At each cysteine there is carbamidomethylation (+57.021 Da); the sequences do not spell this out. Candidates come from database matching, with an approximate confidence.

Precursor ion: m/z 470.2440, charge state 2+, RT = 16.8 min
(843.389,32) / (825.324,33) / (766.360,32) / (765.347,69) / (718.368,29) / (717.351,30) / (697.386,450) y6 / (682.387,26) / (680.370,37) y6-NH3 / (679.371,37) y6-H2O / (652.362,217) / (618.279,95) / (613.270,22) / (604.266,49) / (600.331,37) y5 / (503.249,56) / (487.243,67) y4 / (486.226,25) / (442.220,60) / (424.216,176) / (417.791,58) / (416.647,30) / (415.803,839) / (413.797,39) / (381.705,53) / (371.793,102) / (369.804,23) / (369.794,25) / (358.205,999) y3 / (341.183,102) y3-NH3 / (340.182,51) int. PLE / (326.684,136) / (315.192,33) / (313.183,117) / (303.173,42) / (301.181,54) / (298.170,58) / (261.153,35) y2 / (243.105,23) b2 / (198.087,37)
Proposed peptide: QNPLEPKN
Probability correct: 0.99
Lower-ranked matches: none close
Elemental formula: C40H66N12O14
Monoisotopic mass: 938.4821 Da
Mass error: -9.2 ppm
Cleavage: one end was not made by the enzyme

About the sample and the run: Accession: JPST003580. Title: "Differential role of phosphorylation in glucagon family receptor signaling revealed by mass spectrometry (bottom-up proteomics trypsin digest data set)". The sample under study is from Homo sapiens. Experimental condition: strain: FreeStyle 293-F; material: cells; treatment: vehicle (DMSO); time: 10 min. Proteins were cut into peptides with trypsin.